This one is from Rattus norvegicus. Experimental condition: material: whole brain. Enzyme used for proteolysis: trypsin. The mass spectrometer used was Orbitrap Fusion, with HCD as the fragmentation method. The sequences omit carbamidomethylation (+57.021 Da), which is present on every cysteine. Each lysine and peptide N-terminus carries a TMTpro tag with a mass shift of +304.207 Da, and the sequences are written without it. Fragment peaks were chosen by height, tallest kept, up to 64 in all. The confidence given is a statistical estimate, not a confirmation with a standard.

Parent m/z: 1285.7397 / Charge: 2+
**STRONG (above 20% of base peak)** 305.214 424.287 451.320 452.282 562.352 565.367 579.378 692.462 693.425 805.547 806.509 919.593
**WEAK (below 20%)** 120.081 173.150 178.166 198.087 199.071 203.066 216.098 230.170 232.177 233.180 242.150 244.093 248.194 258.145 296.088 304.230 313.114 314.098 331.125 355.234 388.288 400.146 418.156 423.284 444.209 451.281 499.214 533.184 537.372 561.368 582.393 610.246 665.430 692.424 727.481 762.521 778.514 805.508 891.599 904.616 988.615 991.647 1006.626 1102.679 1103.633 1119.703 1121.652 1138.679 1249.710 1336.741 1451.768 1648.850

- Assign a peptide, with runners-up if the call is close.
  FIQLLSDQSDQSVLIQK
Probability: 99%

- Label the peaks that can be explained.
  120.081 (immonium F) | 198.087 (internal QS-H2O) | 203.066 (internal SD) | 216.098 (internal QS) | 242.150 (internal IQ) | 244.093 (internal DQ) | 305.214 (whole tag) | 313.114 (internal SDQ-H2O) | 331.125 (internal SDQ) | 355.234 (internal IQL) | 418.156 (internal SDQS) | 424.287 (a1) | 444.209 (internal LSDQ) | 451.320 (y1) | 452.282 (b1) | 537.372 (a2) | 561.368 (y2-H2O) | 562.352 (y2-NH3) | 565.367 (b2) | 579.378 (y2) | 665.430 (a3) | 692.462 (y3) | 693.425 (b3) | 778.514 (a4) | 805.547 (y4) | 806.509 (b4) | 891.599 (a5) | 904.616 (y5) | 919.593 (b5) | 988.615 (b6-H2O) | 991.647 (y6) | 1006.626 (b6) | 1102.679 (y7-NH3) | 1103.633 (b7-H2O) | 1119.703 (y7) | 1121.652 (b7) | 1249.710 (b8) | 1336.741 (b9) | 1451.768 (b10) | 1648.850 (b12-H2O)

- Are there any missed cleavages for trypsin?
  Missed cleavages: none.

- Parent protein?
  Importin 7 (Predicted), isoform CRA_c (Ipo7, A6I801), residues 185 to 201 (not unique: other genes encoding it, 1).